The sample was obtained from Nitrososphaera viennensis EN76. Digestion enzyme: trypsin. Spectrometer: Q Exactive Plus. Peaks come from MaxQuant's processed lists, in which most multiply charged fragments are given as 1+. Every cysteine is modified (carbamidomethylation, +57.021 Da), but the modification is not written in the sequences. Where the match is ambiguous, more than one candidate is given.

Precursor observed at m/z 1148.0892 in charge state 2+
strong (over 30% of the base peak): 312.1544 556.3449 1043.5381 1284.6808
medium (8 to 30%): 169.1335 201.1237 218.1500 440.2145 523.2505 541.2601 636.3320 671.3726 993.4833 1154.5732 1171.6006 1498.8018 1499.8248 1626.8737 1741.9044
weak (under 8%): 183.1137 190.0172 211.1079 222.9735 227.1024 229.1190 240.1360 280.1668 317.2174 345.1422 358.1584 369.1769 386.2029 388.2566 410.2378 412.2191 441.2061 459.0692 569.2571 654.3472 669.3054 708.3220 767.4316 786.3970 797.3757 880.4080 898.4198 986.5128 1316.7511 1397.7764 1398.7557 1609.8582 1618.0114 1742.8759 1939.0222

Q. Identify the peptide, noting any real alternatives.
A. EVEPVDGATILQGSIDDPAAVAK
Est. probability: 99%

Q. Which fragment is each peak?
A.
a2	201.1237
b2-H2O	211.1079
y2	218.1500
int EP	227.1024
b2	229.1190
int PAA	240.1360
int PVD	312.1544
y3	317.2174
int DGAT	345.1422
b3	358.1584
int PVDG	369.1769
int LQGS	386.2029
y4	388.2566
int PAAVA	410.2378
int PVDGA	440.2145
int PVDGAT	541.2601
y6	556.3449
y7-NH3	654.3472
b6	669.3054
y7	671.3726
b7-H2O	708.3220
y8	786.3970
b8	797.3757
b9-H2O	880.4080
b9	898.4198
y10	986.5128
b10-H2O	993.4833
y11	1043.5381
y12-NH3	1154.5732
y12	1171.6006
y13	1284.6808
y14	1397.7764
y15	1498.8018
y17-NH3	1609.8582
y17	1626.8737
y18	1741.9044

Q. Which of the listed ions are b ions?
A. b2, b3, b6, b8 and b9.

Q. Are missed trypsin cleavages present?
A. Missed sites: 0.

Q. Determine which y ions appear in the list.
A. y2, y3, y4, y6, y7, y8, y10, y11, y12, y13, y14, y15, y17 and y18.